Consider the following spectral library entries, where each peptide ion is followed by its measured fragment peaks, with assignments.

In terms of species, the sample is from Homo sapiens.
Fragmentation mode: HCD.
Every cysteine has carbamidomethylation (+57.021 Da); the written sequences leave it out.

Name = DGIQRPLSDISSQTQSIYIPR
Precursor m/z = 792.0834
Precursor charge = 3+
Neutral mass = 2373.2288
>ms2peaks
173.129 [24]
175.119 [54] [y_1]
182.082 [19]
183.113 [23]
185.129 [20]
185.165 [22]
200.140 [21]
201.123 [40]
210.026 [42]
212.103 [27]
217.083 [20]
229.155 [18]
230.115 [19]
233.165 [25]
256.166 [30]
272.172 [88] [y_2]
279.134 [76]
286.140 [21] [b_3]
293.113 [23]
342.204 [27]
385.256 [30] [y_3]
399.225 [29]
413.241 [32]
502.212 [27]
534.298 [20]
548.319 [66] [y_4]
570.302 [29] [b_5]
615.295 [34]
661.403 [24] [y_5]
661.854 [22]
662.333 [19]
676.379 [54]
687.349 [45]
710.378 [20]
734.827 [19]
748.438 [91] [y_6]
763.385 [41]
782.872 [22]
785.718 [25]
788.396 [36]
865.443 [25]
867.459 [21] [b_8]
876.493 [54] [y_7]
909.430 [61]
912.498 [30]
952.022 [20]
977.540 [63] [y_8]
979.513 [20]
982.495 [100] [b_9]
988.507 [42]
989.513 [62]
1066.546 [30]
1073.510 [35]
1095.584 [48] [b_10]
1102.597 [45]
1105.593 [20] [y_9]
1182.618 [39] [b_11]
1192.630 [19] [y_10]
1251.638 [19] [b_12-H2O]
1252.631 [20] [b_12-NH3]
1269.629 [27] [b_12]
1279.672 [21] [y_11]
1322.691 [37]
1397.707 [21] [b_13]
Confidence: confident

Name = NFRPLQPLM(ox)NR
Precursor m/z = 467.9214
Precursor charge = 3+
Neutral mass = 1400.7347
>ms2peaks
120.082 [21] [immonium F]
129.067 [4]
129.103 [14]
136.077 [9]
147.114 [6]
175.120 [9] [y_1]
183.151 [13] [internal PL-CO]
211.146 [7] [internal PL]
215.141 [4]
228.172 [3]
234.126 [18] [a_2]
250.989 [9]
262.121 [6] [b_2]
283.660 [5]
289.163 [5] [y_2]
291.674 [6] [y_5-CH4SO(2+)]
294.183 [5]
300.688 [6]
306.170 [6] [b_5-NH3(2+)]
323.672 [23] [y_5(2+)]
339.207 [6] [internal PLQ]
359.184 [5]
361.686 [5]
372.202 [14] [y_3-CH4SO]
378.709 [5]
384.169 [11]
387.188 [9]
401.198 [6] [b_3-NH3]
418.223 [16] [b_3]
436.201 [20] [y_3]
450.216 [4]
456.232 [4]
481.222 [4]
485.288 [12] [y_4-CH4SO]
495.308 [9] [internal RPLQ]
515.276 [4] [b_4]
538.826 [10] [y_9-CH4SO(2+)]
549.286 [15] [y_4]
562.314 [4] [y_9-NH3(2+)]
565.313 [5]
569.325 [11]
570.823 [13] [y_9(2+)]
579.260 [5]
582.341 [96] [y_5-CH4SO]
594.310 [11]
600.366 [20] [a_5]
611.336 [20] [b_5-NH3]
612.353 [11]
612.864 [5]
624.366 [4]
628.362 [54] [b_5]
630.364 [6]
635.845 [4] [y_10-NH3(2+)]
642.374 [5]
644.356 [8] [y_10(2+)]
645.389 [10]
646.338 [100] [y_5]
652.365 [6]
676.314 [19]
693.375 [6]
722.368 [4]
728.425 [10] [a_6]
739.393 [5] [b_6-NH3]
756.421 [22] [b_6]
Confidence: confident

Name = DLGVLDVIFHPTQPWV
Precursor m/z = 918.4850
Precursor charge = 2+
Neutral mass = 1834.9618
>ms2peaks
129.102 [27]
136.076 [10]
159.091 [5] [immonium W]
197.129 [3]
199.180 [5]
201.124 [45] [a_2]
210.027 [9]
211.143 [4]
213.142 [6]
226.119 [4] [internal QP]
229.118 [49] [b_2]
229.154 [4]
256.145 [26] [internal PW-CO]
270.181 [6] [internal LGV]
284.139 [52] [internal PW]
286.140 [100] [b_3]
304.166 [17] [y_2]
327.166 [12] [internal PTQ]
328.187 [4] [internal VLD]
357.213 [29] [a_4]
385.209 [52] [b_4]
401.218 [61] [y_3]
464.224 [4] [internal HPTQ]
498.290 [6] [b_5]
511.264 [4] [y_4-H2O]
582.313 [3]
593.285 [4]
611.292 [4]
612.314 [5] [y_5-H2O]
613.320 [15] [b_6]
712.384 [15] [b_7]
724.376 [5]
725.394 [15]
727.378 [35] [y_6]
810.421 [3]
823.449 [6]
846.422 [12] [y_7-H2O]
864.441 [14] [y_7]
881.488 [5]
900.470 [4]
938.468 [15]
972.541 [4] [b_9]
993.527 [4]
1007.521 [5]
1011.506 [12] [y_8]
1051.562 [13]
1081.595 [5]
1106.581 [4] [y_9-H2O]
1109.588 [21] [b_10]
1110.607 [11]
1124.585 [24] [y_9]
1207.632 [6]
1223.648 [13] [y_10]
1289.698 [3] [b_12-H2O]
1306.704 [5]
1324.709 [4]
1338.679 [31] [y_11]
1407.780 [4]
1417.735 [14] [b_13-H2O]
1433.769 [4] [y_12-H2O]
1434.745 [5] [y_12-NH3]
1435.767 [33] [b_13]
1451.776 [45] [y_12]
1607.866 [4] [y_14]
Confidence: confident

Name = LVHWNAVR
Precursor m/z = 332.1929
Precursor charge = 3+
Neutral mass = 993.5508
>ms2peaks
110.073 [37] [immonium H]
112.088 [1] [immonium R-NH3]
116.072 [2]
130.066 [14]
132.082 [1]
136.077 [2]
138.067 [3]
142.099 [1]
143.119 [2] [internal AV-CO]
158.094 [5] [y_1-NH3]
159.093 [17] [immonium W]
164.120 [4]
166.062 [24]
170.061 [3]
171.114 [2] [internal AV]
175.120 [25] [y_1]
185.166 [7] [a_2]
209.141 [12] [internal VH-CO]
219.125 [1]
220.110 [18]
223.065 [2]
237.137 [45] [internal VH]
257.163 [4] [y_2-NH3]
274.189 [19] [y_2]
284.105 [2]
296.153 [7] [internal HW-CO]
301.132 [3] [internal WN]
303.166 [3]
314.666 [3] [y_5-NH3(2+)]
318.667 [1]
324.148 [7] [internal HW]
328.200 [3] [y_3-NH3]
338.684 [2]
341.175 [1]
345.227 [22] [y_3]
350.222 [11] [b_3]
355.211 [3]
372.170 [3] [internal WNA]
382.704 [2]
383.197 [13] [y_6-NH3(2+)]
385.260 [2]
391.710 [61] [y_6(2+)]
397.193 [2]
420.181 [1]
423.217 [6] [internal VHW]
423.726 [2]
425.217 [1]
432.239 [1]
432.731 [13] [y_7-NH3(2+)]
438.189 [2] [internal HWN]
441.244 [14] [y_7(2+)]
459.271 [30] [y_4]
470.240 [5]
492.241 [2]
509.222 [1]
536.303 [2] [b_4]
537.254 [1]
608.300 [2]
611.298 [2]
628.326 [16] [y_5-NH3]
645.352 [100] [y_5]
650.345 [2] [b_5]
656.320 [1]
782.412 [3] [y_6]
Confidence: confident